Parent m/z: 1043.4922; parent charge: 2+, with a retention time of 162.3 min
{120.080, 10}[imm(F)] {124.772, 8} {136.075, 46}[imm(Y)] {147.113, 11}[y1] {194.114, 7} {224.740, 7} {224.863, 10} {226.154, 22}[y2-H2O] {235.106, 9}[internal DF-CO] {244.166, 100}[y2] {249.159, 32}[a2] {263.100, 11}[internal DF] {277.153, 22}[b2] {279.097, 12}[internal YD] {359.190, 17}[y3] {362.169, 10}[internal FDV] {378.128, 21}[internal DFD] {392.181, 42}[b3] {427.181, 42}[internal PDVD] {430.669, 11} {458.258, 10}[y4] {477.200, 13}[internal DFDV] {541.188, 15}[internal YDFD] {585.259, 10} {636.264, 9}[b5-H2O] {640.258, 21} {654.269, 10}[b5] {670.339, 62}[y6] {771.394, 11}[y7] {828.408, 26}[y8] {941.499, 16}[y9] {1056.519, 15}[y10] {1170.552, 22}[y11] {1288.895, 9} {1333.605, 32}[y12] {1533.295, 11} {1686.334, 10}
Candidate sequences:
#1 IYDFDVYNDLGTPDVDPK - high, 99%
Mods: none; Share of listed intensity explained: 86%; Source protein: Lipoxygenase (LOC112292633, A9U1H4); Species: Physcomitrium patens

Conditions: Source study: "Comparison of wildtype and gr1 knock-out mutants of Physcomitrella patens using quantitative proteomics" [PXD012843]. Source species: Physcomitrium patens. Sample conditions: material: protonema; treatment: high light; time: 1 h; mixed genotypes: wild type background (plastid roGFP2 sensor line) and gr1 knockout. Proteolysis: trypsin. The spectra come from Q Exactive, and fragmentation was by HCD.